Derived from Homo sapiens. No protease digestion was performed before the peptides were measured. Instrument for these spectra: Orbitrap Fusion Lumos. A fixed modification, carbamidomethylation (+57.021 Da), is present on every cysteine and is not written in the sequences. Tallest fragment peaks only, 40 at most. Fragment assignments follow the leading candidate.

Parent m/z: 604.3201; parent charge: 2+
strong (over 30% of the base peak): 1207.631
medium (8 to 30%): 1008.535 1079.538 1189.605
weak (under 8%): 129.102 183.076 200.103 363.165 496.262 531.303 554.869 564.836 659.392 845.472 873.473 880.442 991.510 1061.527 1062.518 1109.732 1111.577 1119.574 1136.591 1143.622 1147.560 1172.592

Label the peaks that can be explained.
531.303 [y4], 659.392 [y5], 845.472 [y6], 1008.535 [y7], 1136.591 [y8], 200.103 [b2], 363.165 [b3], 1061.527 [b8], 129.102 [y1-H2O], 991.510 [y7-NH3], 496.262 [y7-NH3++], 1119.574 [y8-NH3], 183.076 [b2-NH3], 1207.631 [p]

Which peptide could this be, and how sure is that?
AQYWKRNNK (0.99)

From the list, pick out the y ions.
y4, y5, y6, y7 and y8.